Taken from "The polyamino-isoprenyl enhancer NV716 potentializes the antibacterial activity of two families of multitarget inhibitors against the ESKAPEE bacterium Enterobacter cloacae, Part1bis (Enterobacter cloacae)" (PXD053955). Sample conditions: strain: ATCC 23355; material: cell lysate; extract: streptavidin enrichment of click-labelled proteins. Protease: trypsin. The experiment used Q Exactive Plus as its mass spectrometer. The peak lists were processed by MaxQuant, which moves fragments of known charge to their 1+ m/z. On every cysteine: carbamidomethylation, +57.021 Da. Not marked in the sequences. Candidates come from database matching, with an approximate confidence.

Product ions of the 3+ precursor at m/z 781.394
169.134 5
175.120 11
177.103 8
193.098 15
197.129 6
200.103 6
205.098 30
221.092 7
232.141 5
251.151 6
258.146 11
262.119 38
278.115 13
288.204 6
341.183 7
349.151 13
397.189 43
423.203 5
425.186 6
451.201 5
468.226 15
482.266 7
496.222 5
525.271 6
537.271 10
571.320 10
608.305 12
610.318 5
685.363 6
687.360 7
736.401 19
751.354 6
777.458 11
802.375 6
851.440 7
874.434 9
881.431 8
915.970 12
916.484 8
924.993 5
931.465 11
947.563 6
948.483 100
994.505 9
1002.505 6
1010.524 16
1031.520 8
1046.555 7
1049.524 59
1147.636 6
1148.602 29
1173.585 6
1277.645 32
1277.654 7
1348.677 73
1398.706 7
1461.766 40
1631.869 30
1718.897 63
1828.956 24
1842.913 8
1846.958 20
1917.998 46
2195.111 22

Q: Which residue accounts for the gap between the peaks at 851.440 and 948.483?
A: The gap is 97.043, which matches proline (P), residue mass 97.053.

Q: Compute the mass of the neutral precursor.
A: It comes to 2341.160 Da, via (m/z − 1.00728) × 3.

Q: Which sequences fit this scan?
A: FGGYAQSGLLAEVTPDKAFQDK, 0.99

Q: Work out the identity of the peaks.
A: a2 (177.103), internal GY-CO (193.098), internal AQ (200.103), b2 (205.098), internal GY (221.092), internal SGL (258.146), b3 (262.119), internal GGY (278.115), internal PDK (341.183), internal GGYA (349.151), a4 (397.189), b4 (425.186), a5 (468.226), b5 (496.222), y9(2+) (525.271), y4 (537.271), y5 (608.305), y6 (736.401), y7 (851.440), b9 (881.431), y8-NH3 (931.465), y8 (948.483), b10 (994.505), y9-H2O (1031.520), y9 (1049.524), y10 (1148.602), y11 (1277.645), y12 (1348.677), y13 (1461.766), y15 (1631.869), y16 (1718.897), y17-H2O (1828.956), y17 (1846.958), y18 (1917.998), y21 (2195.111)

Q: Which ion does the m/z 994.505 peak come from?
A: m/z 994.505 is due to b10, that is, the first 10 residues (FGGYAQSGLL), charge 1+.

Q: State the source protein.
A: Maltodextrin-binding protein (DN595_15090, A0AB37VHF1), residues 96 to 117; number of other genes with the same peptide: 5.